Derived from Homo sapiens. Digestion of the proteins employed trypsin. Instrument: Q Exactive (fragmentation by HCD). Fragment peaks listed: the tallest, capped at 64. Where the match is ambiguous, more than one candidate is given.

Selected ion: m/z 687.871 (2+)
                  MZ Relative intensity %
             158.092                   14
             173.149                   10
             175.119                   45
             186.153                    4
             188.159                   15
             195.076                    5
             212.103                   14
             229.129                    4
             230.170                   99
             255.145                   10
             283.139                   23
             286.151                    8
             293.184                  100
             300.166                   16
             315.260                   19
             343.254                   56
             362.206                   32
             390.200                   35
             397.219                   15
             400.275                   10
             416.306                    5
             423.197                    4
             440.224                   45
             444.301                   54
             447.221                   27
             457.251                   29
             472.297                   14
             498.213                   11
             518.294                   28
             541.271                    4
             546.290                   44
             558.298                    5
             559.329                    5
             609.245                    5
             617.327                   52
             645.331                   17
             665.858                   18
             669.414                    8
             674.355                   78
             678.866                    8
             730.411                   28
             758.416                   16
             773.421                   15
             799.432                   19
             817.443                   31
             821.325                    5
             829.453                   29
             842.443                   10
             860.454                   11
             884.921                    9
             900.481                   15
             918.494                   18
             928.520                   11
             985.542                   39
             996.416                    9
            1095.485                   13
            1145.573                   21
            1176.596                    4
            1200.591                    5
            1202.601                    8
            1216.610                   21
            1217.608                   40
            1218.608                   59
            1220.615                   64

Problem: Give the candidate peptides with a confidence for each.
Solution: (tmt)-C(cam)GVALSTPGGAR (99%)

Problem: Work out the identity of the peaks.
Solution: y1 175.119, y5 457.251, y6 558.298, y7 645.331, y8 758.416, y9 829.453, y10 928.520, y11 985.542, b1 390.200, b2 447.221, b3 546.290, b4 617.327, b5 730.411, b6 817.443, b7 918.494, y1-NH3 158.092, y2-NH3 229.129, y3-NH3 286.151, y5-NH3 440.224, y6-NH3 541.271, b6-H2O 799.432, b7-H2O 900.481, a1 362.206, a3 518.294, prec-H2O(2+) 678.866, PGG internal 212.103, PGGA internal 283.139, cleaved tag 230.170

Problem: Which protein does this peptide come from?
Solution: Scavenger receptor cysteine-rich type 1 protein M130 (CD163, Q86VB7), residues 626 to 637.

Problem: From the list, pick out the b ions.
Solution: b1, b2, b3, b4, b5, b6 and b7.

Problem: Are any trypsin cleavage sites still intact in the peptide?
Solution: No missed cleavages.